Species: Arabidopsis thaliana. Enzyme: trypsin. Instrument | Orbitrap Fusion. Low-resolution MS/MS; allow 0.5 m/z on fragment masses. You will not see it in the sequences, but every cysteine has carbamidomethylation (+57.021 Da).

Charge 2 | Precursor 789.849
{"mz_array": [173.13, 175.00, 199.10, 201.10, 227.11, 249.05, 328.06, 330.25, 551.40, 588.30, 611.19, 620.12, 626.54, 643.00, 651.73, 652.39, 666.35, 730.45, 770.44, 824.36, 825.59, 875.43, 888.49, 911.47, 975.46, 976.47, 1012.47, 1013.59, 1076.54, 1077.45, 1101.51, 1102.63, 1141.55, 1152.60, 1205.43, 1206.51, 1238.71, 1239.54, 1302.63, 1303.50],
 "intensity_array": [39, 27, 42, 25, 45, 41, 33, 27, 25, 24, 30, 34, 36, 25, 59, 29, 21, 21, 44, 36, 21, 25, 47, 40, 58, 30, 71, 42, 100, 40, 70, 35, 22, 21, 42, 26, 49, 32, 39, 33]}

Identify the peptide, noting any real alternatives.
FEPETSSAM[Oxidation]GFGFR (prob. 99%)

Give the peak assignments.
1076.54	y10
651.73	y12^2
975.46	y9
888.49	y8
1205.43	y11
249.05	a2
1077.45	y10 iso1
1302.63	y12
1303.50	y12 iso1
976.47	y9 iso1
175.00	y1
1206.51	y11 iso1
643.00	y12-18^2
730.45	y6

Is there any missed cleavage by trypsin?
Count: 0.

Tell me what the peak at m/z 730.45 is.
m/z 730.45 is assigned as y6, that is, the last 6 residues (MGFGFR), charge 1+.

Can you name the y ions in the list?
y1, y6, y8, y9, y10, y11 and y12.

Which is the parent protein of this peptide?
Translation factor GUF1 homolog, chloroplastic (At5g08650, Q9FNM5), residues 407 to 420.